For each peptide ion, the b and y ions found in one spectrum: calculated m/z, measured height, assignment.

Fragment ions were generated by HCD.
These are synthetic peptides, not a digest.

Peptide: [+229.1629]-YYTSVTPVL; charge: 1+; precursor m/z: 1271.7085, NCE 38
328.223 5 y3
393.234 86 b1
556.297 58 b2
657.345 55 b3
744.377 100 b4
843.445 29 b5
944.493 19 b6

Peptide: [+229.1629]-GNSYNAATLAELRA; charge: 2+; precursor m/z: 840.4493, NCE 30
287.192 11 b1
359.240 100 y3
401.235 22 b2
488.267 22 b3
559.320 11 y5
651.330 22 b4
765.373 22 b5
773.452 11 y7
795.925 33 b13^2
836.410 22 b6
844.489 11 y8
907.447 22 b7
915.526 11 y9
1008.495 22 b8
1121.579 11 b9
1192.616 22 b10
1321.659 22 b11

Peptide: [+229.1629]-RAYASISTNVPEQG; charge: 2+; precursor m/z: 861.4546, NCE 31
204.098 33 y2
333.140 5 y3
386.271 2 b1
430.193 100 y4
489.782 3 b7^2
529.262 6 y5
540.306 8 b8^2
597.327 86 b9^2
646.862 62 b10^2
691.409 4 b4
695.388 6 b11^2
759.909 23 b12^2
778.441 2 b5
823.939 18 b13^2
891.525 6 b6
978.557 5 b7
1079.605 4 b8
1193.648 26 b9
1292.716 63 b10
1518.811 6 b12

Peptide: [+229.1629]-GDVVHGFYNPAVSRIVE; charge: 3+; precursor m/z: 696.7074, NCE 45
148.060 2 y1
247.129 1 y2
287.192 2 b1
360.213 1 y3
369.211 46 b5^2
397.722 41 b6^2
402.219 67 b2
471.256 4 b7^2
501.287 71 b3
516.314 2 y4
600.355 100 b4
603.346 5 y5
609.809 3 b9^2
702.414 5 y6
737.414 3 b5
773.452 6 y7
794.436 2 b6
870.504 15 y8
984.547 4 y9
1147.611 2 y10
1351.700 1 y12

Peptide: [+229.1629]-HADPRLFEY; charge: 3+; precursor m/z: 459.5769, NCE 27
182.081 30 y1
184.118 4 b1^2
219.637 2 b2^2
277.150 31 b3^2
367.229 15 b1
403.727 6 b5^2
412.719 1 y6^2
438.266 3 b2
460.269 11 b6^2
533.803 14 b7^2
553.293 100 b3
598.325 39 b8^2
824.430 19 y6
939.457 1 y7

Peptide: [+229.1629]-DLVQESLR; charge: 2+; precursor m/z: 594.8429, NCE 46
175.119 87 y1
288.203 10 y2
345.197 100 b1
375.235 31 y3
458.281 99 b2
504.278 6 y4
557.350 75 b3
632.336 7 y5
685.408 31 b4
731.405 6 y6
814.451 13 b5
844.489 21 y7
901.483 3 b6

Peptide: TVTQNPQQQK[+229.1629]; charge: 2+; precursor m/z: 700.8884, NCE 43
201.123 56 b2
302.171 13 b3
376.276 94 y1
429.256 18 y5^2
430.230 5 b4
504.334 72 y2
632.393 73 y3
760.451 21 y4
857.504 100 y5
971.547 18 y6

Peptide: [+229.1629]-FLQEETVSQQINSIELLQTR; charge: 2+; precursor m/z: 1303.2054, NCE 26
175.119 49 y1
276.167 35 y2
377.239 72 b1
404.225 88 y3
490.323 62 b2
517.309 45 y4
618.381 61 b3
630.393 73 y5
747.424 67 b4
759.436 62 y6
872.520 16 y7
876.466 67 b5
959.552 33 y8
977.514 49 b6
1073.595 55 y9
1076.583 100 b7
1163.615 27 b8
1186.679 29 y10
1291.673 25 b9
1314.738 33 y11
1419.732 24 b10
1442.796 16 y12
1529.828 46 y13
1532.816 24 b11
1628.897 11 y14
1729.944 9 y15

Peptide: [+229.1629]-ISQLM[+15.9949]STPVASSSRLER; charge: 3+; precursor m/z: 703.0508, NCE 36
175.119 100 y1
287.177 4 y4^2
304.162 5 y2
330.693 5 y5^2
343.254 48 b1
374.209 6 y6^2
417.246 10 y3
417.725 7 y7^2
430.286 21 b2
502.778 2 y9^2
551.304 94 y10^2
558.345 92 b3
645.344 23 y12^2
660.379 7 y5
671.429 99 b4
718.862 5 y13^2
747.411 6 y6
775.404 7 y14^2
818.464 21 b5
834.443 14 y7
839.433 5 y15^2
845.953 3 b14^2
882.949 25 y16^2
902.495 3 b15^2
905.496 29 b6
967.017 24 b16^2
1004.548 8 y9
1006.544 19 b7
1101.601 41 y10
1103.597 3 b8
1202.665 5 b9
1289.681 6 y12

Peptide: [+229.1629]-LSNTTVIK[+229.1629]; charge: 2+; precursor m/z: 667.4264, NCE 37
343.254 54 b1
376.276 100 y1
430.286 30 b2
489.360 54 y2
544.329 22 b3
588.428 23 y3
689.476 25 y4
746.425 43 b5
790.524 16 y5
845.493 55 b6
904.567 14 y6
958.577 32 b7
991.599 49 y7